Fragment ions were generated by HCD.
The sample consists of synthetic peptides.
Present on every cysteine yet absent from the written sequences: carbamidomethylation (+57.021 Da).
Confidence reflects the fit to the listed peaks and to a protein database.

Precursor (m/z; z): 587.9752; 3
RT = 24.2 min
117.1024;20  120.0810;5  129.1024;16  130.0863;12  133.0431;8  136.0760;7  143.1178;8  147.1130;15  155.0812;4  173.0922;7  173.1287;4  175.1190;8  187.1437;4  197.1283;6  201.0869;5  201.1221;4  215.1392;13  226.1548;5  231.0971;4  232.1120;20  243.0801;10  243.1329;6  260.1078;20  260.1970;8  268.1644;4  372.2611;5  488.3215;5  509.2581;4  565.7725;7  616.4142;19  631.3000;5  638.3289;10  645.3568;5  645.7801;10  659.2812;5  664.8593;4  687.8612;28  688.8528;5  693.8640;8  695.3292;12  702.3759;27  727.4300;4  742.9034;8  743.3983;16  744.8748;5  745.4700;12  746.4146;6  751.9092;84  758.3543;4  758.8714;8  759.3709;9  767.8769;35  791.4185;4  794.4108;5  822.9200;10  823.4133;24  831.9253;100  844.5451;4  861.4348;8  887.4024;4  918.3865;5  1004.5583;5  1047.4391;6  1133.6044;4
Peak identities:
  147.1130 y1
  260.1970 y2
  187.1437 y3++
  616.4142 y5
  745.4700 y6
  1004.5583 y8
  1133.6044 y9
  645.3568 y10++
  702.3759 y11++
  751.9092 y12++
  831.9253 y13++
  260.1078 b2
  758.3543 b6
  918.3865 b7
  695.3292 b11++
  129.1024 y1-H2O
  130.0863 y1-NH3
  693.8640 y11-NH3++
  742.9034 y12-H2O++
  743.3983 y12-NH3++
  822.9200 y13-H2O++
  823.4133 y13-NH3++
  232.1120 a2
  133.0431 imm(C(cam))
Peptide candidates:
#1 VCVNRECVESRIIK - 0.99
Elemental formula: C72H128N24O23S2
Monoisotopic mass: 1760.9026 Da
Precursor error: +0.7 ppm
Share of listed intensity explained: 59%
Backbone bonds with an ion: 12 of 13
Measured neutral mass: 1760.904 Da
Order not fixed by the main ion series: S10-R11